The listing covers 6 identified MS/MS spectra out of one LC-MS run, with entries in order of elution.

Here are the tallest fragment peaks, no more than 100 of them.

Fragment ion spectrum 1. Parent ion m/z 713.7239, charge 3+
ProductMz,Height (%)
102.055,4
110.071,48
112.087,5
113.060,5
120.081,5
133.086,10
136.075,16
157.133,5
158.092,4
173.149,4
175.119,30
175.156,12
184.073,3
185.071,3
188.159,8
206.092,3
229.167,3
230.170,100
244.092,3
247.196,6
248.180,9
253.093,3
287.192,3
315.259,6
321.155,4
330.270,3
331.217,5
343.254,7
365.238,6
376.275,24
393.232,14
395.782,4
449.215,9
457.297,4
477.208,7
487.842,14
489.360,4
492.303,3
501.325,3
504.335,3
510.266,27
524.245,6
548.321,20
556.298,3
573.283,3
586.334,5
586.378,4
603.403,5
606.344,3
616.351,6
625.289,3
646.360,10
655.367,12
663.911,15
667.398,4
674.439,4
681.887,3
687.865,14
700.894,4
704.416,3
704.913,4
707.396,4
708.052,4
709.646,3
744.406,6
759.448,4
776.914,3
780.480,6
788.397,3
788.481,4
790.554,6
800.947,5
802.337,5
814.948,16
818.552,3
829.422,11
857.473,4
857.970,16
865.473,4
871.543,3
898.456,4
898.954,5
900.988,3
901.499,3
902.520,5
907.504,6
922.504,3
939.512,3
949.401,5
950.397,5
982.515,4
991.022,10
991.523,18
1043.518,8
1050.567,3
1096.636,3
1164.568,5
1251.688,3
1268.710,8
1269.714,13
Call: [TMT6plex]-INEQDVDK[TMT6plex]IDTAYR selected as M+1 - 99%
Molecular formula: C87[13C]8H154N22[15N]2O31
Calculated monoisotopic mass: 2137.1421 Da
Matched intensity: 41%
Cleavages seen: 11 of 13
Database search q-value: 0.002
Protein's organism: Plasmodium falciparum
What each peak is: 102.06 (imm E); 112.09 (imm R-NH3); 136.08 (imm Y); 158.09 (y(1)-NH3); 175.12 (y(1)); 230.17 (tag ion); 315.26 (a(1)); 321.16 (y(2)-NH3); 343.25 (b(1)); 457.30 (b(2)); 510.27 (y(4)); 548.32 (y(7)++); 586.33 (b(3)); 586.38 (int DK[TMT6plex]I); 625.29 (y(5)); 646.36 (y(9)-H2O++); 655.37 (y(9)++); 700.89 (b(8)++); 776.91 (y(11)++); 814.95 (b(10)++); 829.42 (b(5)); 865.47 (b(11)++); 898.46 (y(13)++); 898.95 (y(13)++ 13C); 900.99 (b(12)++); 982.52 (b(13)++); 1043.52 (b(7))

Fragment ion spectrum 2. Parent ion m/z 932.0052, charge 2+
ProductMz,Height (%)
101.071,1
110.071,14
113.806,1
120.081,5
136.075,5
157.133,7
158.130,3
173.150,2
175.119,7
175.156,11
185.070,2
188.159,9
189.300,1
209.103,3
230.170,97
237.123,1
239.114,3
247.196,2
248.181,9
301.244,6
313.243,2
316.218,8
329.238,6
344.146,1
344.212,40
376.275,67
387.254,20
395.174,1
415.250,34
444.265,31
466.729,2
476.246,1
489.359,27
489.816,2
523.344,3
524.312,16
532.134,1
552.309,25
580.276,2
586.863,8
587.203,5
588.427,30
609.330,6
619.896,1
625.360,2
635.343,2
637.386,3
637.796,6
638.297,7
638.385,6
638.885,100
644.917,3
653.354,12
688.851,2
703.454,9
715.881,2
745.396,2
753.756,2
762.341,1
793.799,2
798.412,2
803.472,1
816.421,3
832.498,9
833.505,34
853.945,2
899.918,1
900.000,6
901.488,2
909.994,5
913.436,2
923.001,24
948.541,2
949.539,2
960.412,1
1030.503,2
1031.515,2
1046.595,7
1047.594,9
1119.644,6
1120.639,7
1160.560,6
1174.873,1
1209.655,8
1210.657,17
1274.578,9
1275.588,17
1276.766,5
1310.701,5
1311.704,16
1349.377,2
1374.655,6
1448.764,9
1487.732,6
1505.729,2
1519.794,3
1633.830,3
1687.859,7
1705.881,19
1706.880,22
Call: [TMT6plex]-NAHTYDVEDVLK[TMT6plex] selected as M+1 - 99%
Molecular formula: C77[13C]8H134N18[15N]2O26
Calculated monoisotopic mass: 1860.9987 Da
Matched intensity: 57%
Cleavages seen: 10 of 11
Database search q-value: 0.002
What each peak is: 110.07 (imm H); 136.08 (imm Y); 230.17 (tag ion); 316.22 (a(1)); 344.15 (int DVE); 344.21 (b(1)); 376.28 (y(1)); 387.25 (a(2)); 415.25 (b(2)); 489.36 (y(2)); 524.31 (a(3)); 552.31 (b(3)); 580.28 (b(8)++); 588.43 (y(3)); 625.36 (a(4)); 635.34 (b(4)-H2O); 637.80 (b(9)++); 638.30 (b(9)++ 13C); 653.35 (b(4)); 703.45 (y(4)); 798.41 (b(5)-H2O); 816.42 (b(5)); 832.50 (y(5)); 833.51 (y(5) 13C); 913.44 (b(6)-H2O); 1046.60 (y(7)); 1047.59 (y(7) 13C); 1209.66 (y(8)); 1210.66 (y(8) 13C); 1274.58 (b(9)); 1275.59 (b(9) 13C); 1310.70 (y(9)); 1311.70 (y(9) 13C)

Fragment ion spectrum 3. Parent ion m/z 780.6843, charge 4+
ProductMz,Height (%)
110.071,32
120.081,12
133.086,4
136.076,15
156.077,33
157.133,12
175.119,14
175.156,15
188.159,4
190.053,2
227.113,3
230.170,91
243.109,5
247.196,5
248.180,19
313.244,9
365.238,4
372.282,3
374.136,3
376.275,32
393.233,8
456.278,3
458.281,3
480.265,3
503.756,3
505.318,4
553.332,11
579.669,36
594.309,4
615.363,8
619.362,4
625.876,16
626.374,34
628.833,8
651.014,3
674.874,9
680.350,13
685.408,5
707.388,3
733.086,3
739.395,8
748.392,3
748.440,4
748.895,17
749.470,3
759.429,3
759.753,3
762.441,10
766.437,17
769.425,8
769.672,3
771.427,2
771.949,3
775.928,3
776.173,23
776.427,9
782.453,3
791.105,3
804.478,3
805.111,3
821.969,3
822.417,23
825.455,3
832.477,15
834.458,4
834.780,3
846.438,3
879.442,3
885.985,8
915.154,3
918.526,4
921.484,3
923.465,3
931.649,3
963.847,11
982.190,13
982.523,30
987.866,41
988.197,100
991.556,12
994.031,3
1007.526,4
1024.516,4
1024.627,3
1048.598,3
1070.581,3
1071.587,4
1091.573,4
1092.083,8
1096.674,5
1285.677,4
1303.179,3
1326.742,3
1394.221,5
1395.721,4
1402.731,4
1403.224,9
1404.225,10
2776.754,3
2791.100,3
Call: [TMT6plex]-YSNLDTTIFK[TMT6plex]ENEK[TMT6plex]ENEK[TMT6plex] selected as M+1 - 99%
Molecular formula: C127[13C]16H228N28[15N]4O44
Calculated monoisotopic mass: 3117.7005 Da
Matched intensity: 32%
Cleavages seen: 15 of 17
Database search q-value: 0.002
Protein's organism: Plasmodium falciparum
What each peak is: 120.08 (imm F); 136.08 (imm Y); 230.17 (tag ion); 365.24 (a(1)); 376.28 (y(1)); 393.23 (b(1)); 480.27 (b(2)); 505.32 (y(2)); 553.33 (y(5)++); 594.31 (b(3)); 619.36 (y(3)); 674.87 (y(7)++); 707.39 (b(4)); 739.40 (y(8)++); 748.39 (y(4)); 766.44 (y(13)+++); 775.93 (precursor-H2O++++); 776.17 (precursor-NH3++++); 776.43 (precursor-NH3++++ 13C); 791.11 (b(14)+++); 822.42 (b(5)); 885.99 (b(11)++); 915.15 (b(17)+++); 923.47 (b(6)); 991.56 (y(10)++); 1007.53 (b(13)++); 1024.52 (b(7))

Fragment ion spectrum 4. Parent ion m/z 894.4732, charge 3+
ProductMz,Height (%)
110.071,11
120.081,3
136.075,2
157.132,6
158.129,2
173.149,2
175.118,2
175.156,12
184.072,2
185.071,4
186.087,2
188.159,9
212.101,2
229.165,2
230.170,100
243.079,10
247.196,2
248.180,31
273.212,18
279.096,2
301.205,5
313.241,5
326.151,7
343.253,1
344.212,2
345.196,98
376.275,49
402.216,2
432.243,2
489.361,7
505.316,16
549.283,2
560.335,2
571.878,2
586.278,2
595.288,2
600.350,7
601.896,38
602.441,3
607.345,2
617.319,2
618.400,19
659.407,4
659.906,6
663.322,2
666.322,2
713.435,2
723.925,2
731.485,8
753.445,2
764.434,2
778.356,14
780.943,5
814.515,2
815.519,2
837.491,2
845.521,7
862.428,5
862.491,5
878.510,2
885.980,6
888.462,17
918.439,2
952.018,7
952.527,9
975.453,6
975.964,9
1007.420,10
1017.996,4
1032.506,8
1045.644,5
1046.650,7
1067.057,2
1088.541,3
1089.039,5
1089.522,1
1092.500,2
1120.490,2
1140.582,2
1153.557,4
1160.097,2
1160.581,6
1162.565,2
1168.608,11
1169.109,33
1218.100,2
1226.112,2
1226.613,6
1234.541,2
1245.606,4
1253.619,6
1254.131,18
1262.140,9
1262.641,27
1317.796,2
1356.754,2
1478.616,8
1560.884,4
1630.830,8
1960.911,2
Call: [TMT6plex]-N[Deamidated]GFNDDNINEDK[TMT6plex]NIIEK[TMT6plex] selected as M+1 - 90%
Molecular formula: C107[13C]12H189N26[15N]3O40
Calculated monoisotopic mass: 2679.3960 Da
Matched intensity: 60%
Cleavages seen: 15 of 16
Protein's organism: Plasmodium falciparum
What each peak is: 120.08 (imm F); 230.17 (tag ion); 345.20 (b(1)); 376.28 (y(1)); 402.22 (b(2)); 505.32 (y(2)); 549.28 (b(3)); 601.90 (y(6)++); 618.40 (y(3)); 659.41 (y(7)++); 659.91 (y(7)++ 13C); 663.32 (b(4)); 723.93 (y(8)++); 731.49 (y(4)); 778.36 (b(5)); 780.94 (y(9)++); 837.49 (y(10)++); 845.52 (y(5)); 888.46 (precursor-NH3+++); 918.44 (b(12)++); 952.02 (y(12)++); 952.53 (y(12)++ 13C); 975.45 (b(13)++); 1007.42 (b(7)); 1088.54 (b(15)++); 1089.04 (b(15)++ 13C); 1120.49 (b(8)); 1160.10 (y(16)-NH3++); 1168.61 (y(16)++); 1169.11 (y(16)++ 13C); 1234.54 (b(9)); 1317.80 (y(7)); 1478.62 (b(11)); 1560.88 (y(9))

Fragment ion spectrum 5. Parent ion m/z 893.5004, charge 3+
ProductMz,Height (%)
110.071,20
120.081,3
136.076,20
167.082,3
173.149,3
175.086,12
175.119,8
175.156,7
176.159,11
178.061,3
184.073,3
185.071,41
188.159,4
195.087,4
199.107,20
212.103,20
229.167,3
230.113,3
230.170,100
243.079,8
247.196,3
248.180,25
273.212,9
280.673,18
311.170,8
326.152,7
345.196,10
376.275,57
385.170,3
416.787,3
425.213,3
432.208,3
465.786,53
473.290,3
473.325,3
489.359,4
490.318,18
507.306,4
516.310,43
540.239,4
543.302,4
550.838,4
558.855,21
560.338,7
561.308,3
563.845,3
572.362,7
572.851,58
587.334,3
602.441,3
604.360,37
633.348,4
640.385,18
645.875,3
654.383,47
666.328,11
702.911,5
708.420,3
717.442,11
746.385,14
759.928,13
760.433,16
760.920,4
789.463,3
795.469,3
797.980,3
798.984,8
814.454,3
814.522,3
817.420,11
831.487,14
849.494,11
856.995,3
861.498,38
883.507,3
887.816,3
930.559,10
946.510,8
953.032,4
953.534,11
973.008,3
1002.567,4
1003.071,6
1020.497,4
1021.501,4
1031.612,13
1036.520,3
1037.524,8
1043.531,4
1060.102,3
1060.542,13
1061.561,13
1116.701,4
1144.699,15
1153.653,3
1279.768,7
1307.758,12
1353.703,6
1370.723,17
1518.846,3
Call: [TMT6plex]-DK[TMT6plex]LDTIYPNVNDNINNK[TMT6plex] selected as M+1 - 99%
Molecular formula: C109[13C]12H196N27[15N]3O37
Calculated monoisotopic mass: 2676.4691 Da
Matched intensity: 57%
Cleavages seen: 13 of 16
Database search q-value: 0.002
Protein's organism: Plasmodium falciparum
What each peak is: 136.08 (imm Y); 212.10 (int PN); 230.17 (tag ion); 311.17 (int PNV); 345.20 (b(1)); 376.28 (y(1)); 425.21 (int PNVN); 465.79 (b(4)++); 473.29 (y(2)-NH3); 490.32 (y(2)); 507.31 (b(5)-H2O++); 516.31 (b(5)++); 540.24 (int PNVND); 563.85 (b(6)-H2O++); 572.85 (b(6)++); 587.33 (y(3)-NH3); 604.36 (y(3)); 645.88 (b(7)-NH3++); 654.38 (b(7)++); 702.91 (b(8)++); 717.44 (y(4)); 759.93 (b(9)++); 760.43 (b(9)++ 13C); 814.45 (y(5)-NH3); 831.49 (y(5)); 930.56 (b(4)); 946.51 (y(6)); 1031.61 (b(5)); 1043.53 (y(7)-NH3); 1116.70 (a(6)); 1144.70 (b(6)); 1279.77 (a(7)); 1307.76 (b(7)); 1353.70 (y(10)-NH3); 1370.72 (y(10)); 1518.85 (b(9))

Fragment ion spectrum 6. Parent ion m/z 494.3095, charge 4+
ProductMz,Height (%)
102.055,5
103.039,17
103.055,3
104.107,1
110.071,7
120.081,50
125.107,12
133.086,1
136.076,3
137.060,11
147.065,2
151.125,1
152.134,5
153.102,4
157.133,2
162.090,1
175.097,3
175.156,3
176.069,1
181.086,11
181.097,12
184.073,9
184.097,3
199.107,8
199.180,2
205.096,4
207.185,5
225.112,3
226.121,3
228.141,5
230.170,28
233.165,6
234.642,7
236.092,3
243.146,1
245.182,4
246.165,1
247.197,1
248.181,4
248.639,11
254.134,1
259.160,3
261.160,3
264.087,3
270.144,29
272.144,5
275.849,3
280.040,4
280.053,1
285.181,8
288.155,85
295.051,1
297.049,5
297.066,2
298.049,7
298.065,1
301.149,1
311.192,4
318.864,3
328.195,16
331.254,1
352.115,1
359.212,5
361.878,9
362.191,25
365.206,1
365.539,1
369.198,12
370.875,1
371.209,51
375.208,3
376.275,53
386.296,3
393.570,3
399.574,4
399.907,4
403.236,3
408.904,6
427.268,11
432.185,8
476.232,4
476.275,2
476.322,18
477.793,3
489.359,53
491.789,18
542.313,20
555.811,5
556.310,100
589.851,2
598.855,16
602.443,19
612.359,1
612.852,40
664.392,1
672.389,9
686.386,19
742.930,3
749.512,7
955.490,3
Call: [TMT6plex]-EHK[TMT6plex]EEIFLLK[TMT6plex] selected as M+1 - 99%
Molecular formula: C84[13C]12H156N17[15N]3O23
Calculated monoisotopic mass: 1972.1966 Da
Matched intensity: 52%
Cleavages seen: 9 of 9
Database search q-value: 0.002
Protein's organism: Plasmodium falciparum
What each peak is: 102.06 (imm E); 110.07 (imm H); 120.08 (imm F); 230.17 (tag ion); 233.17 (int IF-CO); 245.18 (y(2)++); 248.64 (b(2)++); 261.16 (int IF); 285.18 (b(3)+++); 328.20 (b(4)+++); 359.21 (b(1)); 371.21 (b(5)+++); 376.28 (y(1)); 408.90 (b(6)+++); 427.27 (b(3)++); 489.36 (y(2)); 491.79 (b(4)++); 556.31 (b(5)++); 602.44 (y(3)); 612.85 (b(6)++); 686.39 (b(7)++); 742.93 (b(8)++); 749.51 (y(4))

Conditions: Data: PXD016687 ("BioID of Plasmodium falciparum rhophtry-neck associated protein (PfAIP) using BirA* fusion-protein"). Material from Plasmodium falciparum was analysed. Schizont-stage infected erythrocytes purified, lysed; streptavidin pull-down of biotinylated proteins, on-bead trypsin digestion, TMT6plex labelling and pooling; nanoLC C18 (HSS T3), Q Exactive Plus, positive DDA. Recorded for this sample: material: schizont-infected erythrocytes; genotype: PfAIP-2xFKBP-GFP with mCherry-FRB-BirA* ligase; extract: streptavidin enrichment of biotinylated proteins; method: TMT labelling, nanoLC-MS/MS Q Exactive Plus, positive DDA; mixed samples: rapalog-treated and untreated. Digestion of the proteins employed trypsin.